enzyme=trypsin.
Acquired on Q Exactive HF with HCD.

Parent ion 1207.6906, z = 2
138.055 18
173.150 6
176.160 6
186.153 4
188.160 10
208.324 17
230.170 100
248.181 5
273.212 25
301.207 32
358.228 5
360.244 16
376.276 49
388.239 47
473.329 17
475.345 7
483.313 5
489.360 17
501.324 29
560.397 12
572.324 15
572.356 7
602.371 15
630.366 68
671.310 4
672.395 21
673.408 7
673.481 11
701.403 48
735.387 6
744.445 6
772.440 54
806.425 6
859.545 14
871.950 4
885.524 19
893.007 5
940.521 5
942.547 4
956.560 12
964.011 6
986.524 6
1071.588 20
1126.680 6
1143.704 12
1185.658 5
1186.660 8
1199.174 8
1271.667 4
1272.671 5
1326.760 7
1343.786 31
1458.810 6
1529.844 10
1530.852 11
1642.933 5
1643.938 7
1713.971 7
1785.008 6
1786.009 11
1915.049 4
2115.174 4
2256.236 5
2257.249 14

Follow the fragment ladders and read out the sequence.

At charge 2+, a precursor m/z of 1207.6906 gives a neutral mass of 2413.367 Da.

For the y series, read from the C-terminus and start from water plus a proton (19.018):
y1 376.276: +357.258 = K(+229.16)
y2 489.360: +113.084 = L/I
y3 560.397: +71.037 = A
y4 673.481: +113.084 = L/I
y? 859.545: +186.064 = possibly W, or A + D, or E + G
y? 1143.704: +284.159 = possibly Q + R
y? 1343.786: +200.082 = possibly A + E
y? 1458.810: +115.024 = D
y? 1529.844: +71.034 = A
y? 1642.933: +113.089 = L/I
y? 1713.971: +71.038 = A
y? 1785.008: +71.037 = A
The last y ion falls 629.37 short of MH+, which corresponds to an unread stretch

b series (read from the N-terminus; start 1.007, a proton):
b1 301.207: +300.200 = A with the terminal +229.16
b2 388.239: +87.032 = S
b3 501.324: +113.085 = L/I
b4 630.366: +129.042 = E
b5 701.403: +71.037 = A
b6 772.440: +71.037 = A
b7 885.524: +113.084 = L/I
b8 956.560: +71.036 = A
b9 1071.588: +115.028 = D
b11 1271.667: +200.079 = possibly A + E

So far the sequence reads (tmt)-ASLEAALAD{200.079}{284.159}{186.064}LALK(tmt), with masses in place of the unread parts. Mass does not tell L from I, so L stands for either.

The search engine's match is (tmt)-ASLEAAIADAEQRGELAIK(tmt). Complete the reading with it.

The gap of 200.079 is AE, calculated 200.080.
The gap of 284.159 is QR, calculated 284.160.
The gap of 186.064 is GE, calculated 186.064.
Whole peptide: calculated 2413.358 Da, measured 2413.367.

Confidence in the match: confident, 99%
Fragment assignments: 230.17 (intact tag) | 273.21 (a1) | 301.21 (b1) | 360.24 (a2) | 376.28 (y1) | 388.24 (b2) | 473.33 (a3) | 483.31 (b3-H2O) | 489.36 (y2) | 501.32 (b3) | 560.40 (y3) | 602.37 (a4) | 630.37 (b4) | 672.40 (y10 2+) | 673.41 (a5) | 673.48 (y4) | 701.40 (b5) | 744.45 (a6) | 772.44 (b6) | 859.55 (y6) | 885.52 (b7) | 893.01 (y15 2+) | 956.56 (b8) | 1071.59 (b9) | 1126.68 (y8-NH3) | 1143.70 (y8) | 1199.17 (prec-NH3 2+) | 1271.67 (b11) | 1272.67 (b11 isotope) | 1326.76 (y10-NH3) | 1343.79 (y10) | 1458.81 (y11) | 1529.84 (y12) | 1530.85 (y12 isotope) | 1642.93 (y13) | 1643.94 (y13 isotope) | 1713.97 (y14) | 1785.01 (y15) | 1786.01 (y15 isotope)